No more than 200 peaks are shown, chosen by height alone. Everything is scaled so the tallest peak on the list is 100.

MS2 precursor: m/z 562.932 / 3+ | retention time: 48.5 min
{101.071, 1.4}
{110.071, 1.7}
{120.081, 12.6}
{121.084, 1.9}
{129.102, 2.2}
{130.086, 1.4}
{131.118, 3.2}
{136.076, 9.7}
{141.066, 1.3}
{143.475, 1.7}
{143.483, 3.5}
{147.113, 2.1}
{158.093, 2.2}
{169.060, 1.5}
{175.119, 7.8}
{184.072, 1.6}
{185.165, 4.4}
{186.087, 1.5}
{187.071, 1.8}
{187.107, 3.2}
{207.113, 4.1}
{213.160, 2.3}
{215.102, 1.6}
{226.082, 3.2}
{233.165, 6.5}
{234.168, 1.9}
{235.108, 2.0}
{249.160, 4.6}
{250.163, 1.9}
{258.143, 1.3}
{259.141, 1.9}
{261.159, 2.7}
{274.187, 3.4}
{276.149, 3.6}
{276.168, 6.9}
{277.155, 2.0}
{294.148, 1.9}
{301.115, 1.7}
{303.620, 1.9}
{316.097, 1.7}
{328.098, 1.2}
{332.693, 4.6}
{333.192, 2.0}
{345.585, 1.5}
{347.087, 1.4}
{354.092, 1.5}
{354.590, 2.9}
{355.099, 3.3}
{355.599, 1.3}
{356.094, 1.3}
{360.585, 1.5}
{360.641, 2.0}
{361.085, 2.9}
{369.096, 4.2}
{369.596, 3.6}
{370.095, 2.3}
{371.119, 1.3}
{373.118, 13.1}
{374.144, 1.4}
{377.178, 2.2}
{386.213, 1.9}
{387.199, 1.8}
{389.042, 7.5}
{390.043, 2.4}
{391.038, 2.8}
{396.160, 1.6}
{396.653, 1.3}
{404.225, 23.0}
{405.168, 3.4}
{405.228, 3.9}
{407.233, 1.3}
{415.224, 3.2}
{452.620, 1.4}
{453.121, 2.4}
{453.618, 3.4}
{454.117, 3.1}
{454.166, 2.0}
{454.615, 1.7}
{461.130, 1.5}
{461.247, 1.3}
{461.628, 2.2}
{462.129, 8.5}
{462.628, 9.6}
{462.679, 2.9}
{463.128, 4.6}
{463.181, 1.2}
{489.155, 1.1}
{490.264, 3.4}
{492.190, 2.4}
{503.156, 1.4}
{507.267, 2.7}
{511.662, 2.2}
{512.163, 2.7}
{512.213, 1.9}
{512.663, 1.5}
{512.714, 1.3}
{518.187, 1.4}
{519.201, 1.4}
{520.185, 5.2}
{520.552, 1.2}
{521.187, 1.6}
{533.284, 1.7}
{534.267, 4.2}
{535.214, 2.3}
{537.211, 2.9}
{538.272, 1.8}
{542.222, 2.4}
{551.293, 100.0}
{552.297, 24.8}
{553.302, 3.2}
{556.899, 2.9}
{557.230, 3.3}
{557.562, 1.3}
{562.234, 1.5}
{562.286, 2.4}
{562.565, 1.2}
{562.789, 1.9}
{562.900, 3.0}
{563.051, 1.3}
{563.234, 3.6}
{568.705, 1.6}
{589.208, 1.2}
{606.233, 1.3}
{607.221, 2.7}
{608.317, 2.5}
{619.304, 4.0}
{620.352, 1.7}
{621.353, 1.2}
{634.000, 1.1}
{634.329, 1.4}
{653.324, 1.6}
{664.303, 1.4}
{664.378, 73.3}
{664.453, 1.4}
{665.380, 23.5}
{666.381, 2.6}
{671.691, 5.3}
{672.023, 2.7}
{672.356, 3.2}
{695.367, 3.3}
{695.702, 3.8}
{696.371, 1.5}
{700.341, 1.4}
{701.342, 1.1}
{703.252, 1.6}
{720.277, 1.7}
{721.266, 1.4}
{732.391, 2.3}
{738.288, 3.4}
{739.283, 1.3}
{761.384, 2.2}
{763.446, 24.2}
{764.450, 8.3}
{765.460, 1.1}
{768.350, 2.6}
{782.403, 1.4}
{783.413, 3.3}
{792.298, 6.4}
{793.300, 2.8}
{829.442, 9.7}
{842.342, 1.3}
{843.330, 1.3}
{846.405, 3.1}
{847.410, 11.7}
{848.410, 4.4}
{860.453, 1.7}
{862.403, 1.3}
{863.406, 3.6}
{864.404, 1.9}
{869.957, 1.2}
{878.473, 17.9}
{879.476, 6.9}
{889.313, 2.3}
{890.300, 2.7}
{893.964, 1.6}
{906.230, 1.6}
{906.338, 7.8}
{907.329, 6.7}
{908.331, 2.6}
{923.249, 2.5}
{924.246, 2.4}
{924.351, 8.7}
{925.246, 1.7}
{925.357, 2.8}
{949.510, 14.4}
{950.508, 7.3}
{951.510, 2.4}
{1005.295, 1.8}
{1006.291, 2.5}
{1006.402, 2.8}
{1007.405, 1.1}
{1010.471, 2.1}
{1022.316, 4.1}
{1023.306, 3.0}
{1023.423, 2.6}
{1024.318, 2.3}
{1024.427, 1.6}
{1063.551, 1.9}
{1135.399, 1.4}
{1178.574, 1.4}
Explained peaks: y1 at 175.119, y2 at 276.168, y3 at 404.225, y4 at 551.293, y4²⁺ at 276.149, y5 at 664.378, y5²⁺ at 332.693, y6 at 763.446, y7 at 878.473, y8 at 949.510, y9 at 1063.551, b1 at 186.087, b4 at 537.211, b6 at 738.288, b8 at 924.351, b9 at 1023.423, y2-NH3 at 259.141, y3-H2O at 386.213, y3-NH3 at 387.199, y4-H2O at 533.284, y4-NH3 at 534.267, b2-NH3 at 226.082, b3-NH3 at 373.118, b4-H2O at 519.201, b4-NH3 at 520.185, b5-H2O at 606.233, b5-NH3 at 607.221, b6-H2O at 720.277, b6-NH3 at 721.266, b7-NH3 at 792.298, b8-H2O at 906.338, b8-NH3 at 907.329, b9-NH3 at 1006.402, a1 at 158.093, int(VL-CO) at 185.165, int(AD) at 187.071, int(DV-CO) at 187.107, int(FS-CO) at 207.113, int(VL) at 213.160, int(DV) at 215.102, int(LF-CO) at 233.165, int(FS) at 235.108, int(LF) at 261.159, int(NAD) at 301.115, int(LFQT) at 490.264, imm(Q) at 101.071, imm(F) at 120.081, imm(F)+i at 121.084, int(LF-CO)+i at 234.168, y5²⁺+i at 333.192, y3+i at 405.228, b4-NH3+i at 521.187, y4+i at 552.297, y4+2i at 553.302, y5+i at 665.380, y5+2i at 666.381, y6+i at 764.450, y6+2i at 765.460, b7-NH3+i at 793.300, y7+i at 879.476, b8-NH3+i at 908.331, b8+i at 925.357, y8+i at 950.508, y8+2i at 951.510, b9-NH3+i at 1007.405, b9+i at 1024.427
Candidate: [Carbamidomethyl]-QGM[Oxidation]FSNADVLFQTR
Est. probability: 50%
Neutral mass: 1685.774 Da

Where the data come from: Taxonomy: Caenorhabditis elegans. Experimental condition: treatment: BS3 cross-linking; dose: 0.5 mM BS3; extract: in-gel trypsin digest of cross-linked bands. The proteins were cleaved with trypsin. Which instrument? Orbitrap Ascend.